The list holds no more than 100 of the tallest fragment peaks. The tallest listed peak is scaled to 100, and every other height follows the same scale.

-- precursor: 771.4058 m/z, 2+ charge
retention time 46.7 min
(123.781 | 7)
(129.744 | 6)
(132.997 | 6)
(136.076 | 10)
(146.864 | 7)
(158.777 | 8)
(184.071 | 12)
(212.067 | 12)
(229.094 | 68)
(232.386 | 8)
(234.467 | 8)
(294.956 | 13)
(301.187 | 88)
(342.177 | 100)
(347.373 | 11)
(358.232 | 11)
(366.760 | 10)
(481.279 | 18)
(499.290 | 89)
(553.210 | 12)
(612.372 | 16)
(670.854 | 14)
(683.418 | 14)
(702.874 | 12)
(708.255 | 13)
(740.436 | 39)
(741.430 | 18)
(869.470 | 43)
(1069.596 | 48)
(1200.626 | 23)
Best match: NNLMSLEGALPTPGK
Match probability: 99%
Modified residues: none
Intensity explained: 75%
Bond coverage: 9 of 14
Protein match: Grainyhead-like protein 3 homolog (GRHL3, Q8TE85)
Position in protein: 130-144
Annotation: 212.067 (b2-NH3) | 229.094 (b2) | 301.187 (y3) | 342.177 (b3) | 481.279 (y5-H2O) | 499.290 (y5) | 612.372 (y6) | 683.418 (y7) | 740.436 (y8) | 869.470 (y9) | 1069.596 (y11) | 1200.626 (y12)

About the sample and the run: Species: Homo sapiens. The proteins were cleaved with trypsin. How were the ions fragmented? By HCD.